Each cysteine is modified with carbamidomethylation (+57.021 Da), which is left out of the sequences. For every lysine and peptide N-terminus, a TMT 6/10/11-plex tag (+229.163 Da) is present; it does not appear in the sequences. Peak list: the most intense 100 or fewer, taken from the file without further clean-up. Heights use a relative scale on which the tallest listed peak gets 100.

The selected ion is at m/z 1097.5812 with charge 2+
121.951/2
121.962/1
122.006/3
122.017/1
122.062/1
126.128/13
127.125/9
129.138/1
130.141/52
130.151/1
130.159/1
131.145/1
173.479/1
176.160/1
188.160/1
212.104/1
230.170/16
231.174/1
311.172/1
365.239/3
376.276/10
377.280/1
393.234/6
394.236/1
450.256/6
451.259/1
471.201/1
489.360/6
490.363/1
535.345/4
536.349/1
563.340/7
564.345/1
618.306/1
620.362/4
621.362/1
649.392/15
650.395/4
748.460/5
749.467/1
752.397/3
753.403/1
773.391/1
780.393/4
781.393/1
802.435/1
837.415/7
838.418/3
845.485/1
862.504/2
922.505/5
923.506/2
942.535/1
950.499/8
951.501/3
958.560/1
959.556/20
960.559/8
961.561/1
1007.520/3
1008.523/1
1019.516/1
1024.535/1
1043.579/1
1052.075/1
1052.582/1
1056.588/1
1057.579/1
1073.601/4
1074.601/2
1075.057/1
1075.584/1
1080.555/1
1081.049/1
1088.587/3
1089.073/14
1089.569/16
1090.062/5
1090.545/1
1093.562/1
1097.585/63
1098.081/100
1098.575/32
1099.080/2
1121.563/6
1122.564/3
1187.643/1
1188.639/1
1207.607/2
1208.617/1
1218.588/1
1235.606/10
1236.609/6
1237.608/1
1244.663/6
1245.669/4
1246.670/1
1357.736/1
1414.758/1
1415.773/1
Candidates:
  YGLGCGIGNNPNVCLK (prob. 0.99)
Mods: only the fixed ones
Formula: C89[13C]8H158N24[15N]2O27S2
Monoisotopic mass: 2193.1440 Da
Error: +1.7 ppm
Matched intensity: 95%
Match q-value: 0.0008
Precursor neutral mass: 2193.148 Da
Order taken from the database: none
Fragment ions:
126.128 → tag reporter
127.125 → tag reporter
129.138 → tag reporter
130.141 → tag reporter
131.145 → tag reporter
212.104 → int(NP)
230.170 → whole tag
231.174 → whole tag M+1
311.172 → int(PNV)
365.239 → a1
376.276 → y1
377.280 → y1 M+1
393.234 → b1
394.236 → b1 M+1
450.256 → b2
451.259 → b2 M+1
471.201 → int(PNVC)
489.360 → y2
490.363 → y2 M+1
535.345 → a3
536.349 → a3 M+1
563.340 → b3
564.345 → b3 M+1
620.362 → b4
621.362 → b4 M+1
649.392 → y3
650.395 → y3 M+1
748.460 → y4
749.467 → y4 M+1
752.397 → a5
753.403 → a5 M+1
780.393 → b5
781.393 → b5 M+1
837.415 → b6
838.418 → b6 M+1
862.504 → y5
922.505 → a7
923.506 → a7 M+1
942.535 → y6-NH3
950.499 → b7
951.501 → b7 M+1
959.556 → y6
960.559 → y6 M+1
961.561 → y6 M+2
1007.520 → b8
1008.523 → b8 M+1
1073.601 → y7
1074.601 → y7 M+1
1089.073 → precursor-NH3 2+
1089.569 → precursor-NH3 2+ M+1
1090.062 → precursor-NH3 2+ M+2
1093.562 → a9
1097.585 → precursor 2+
1098.081 → precursor 2+ M+1
1098.575 → precursor 2+ M+2
1099.080 → precursor 2+ M+3
1121.563 → b9
1122.564 → b9 M+1
1187.643 → y8
1188.639 → y8 M+1
1207.607 → a10
1208.617 → a10 M+1
1218.588 → b10-NH3
1235.606 → b10
1236.609 → b10 M+1
1237.608 → b10 M+2
1244.663 → y9
1245.669 → y9 M+1
1246.670 → y9 M+2
1414.758 → y11
1415.773 → y11 M+1

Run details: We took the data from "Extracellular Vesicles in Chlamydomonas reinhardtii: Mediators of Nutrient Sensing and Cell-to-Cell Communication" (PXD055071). The sample was prepared from Chlamydomonas reinhardtii. The sample: material: extracellular vesicles from culture medium. Cleaved with trypsin. Tandem mass spectra were obtained on Orbitrap Fusion by means of HCD fragmentation.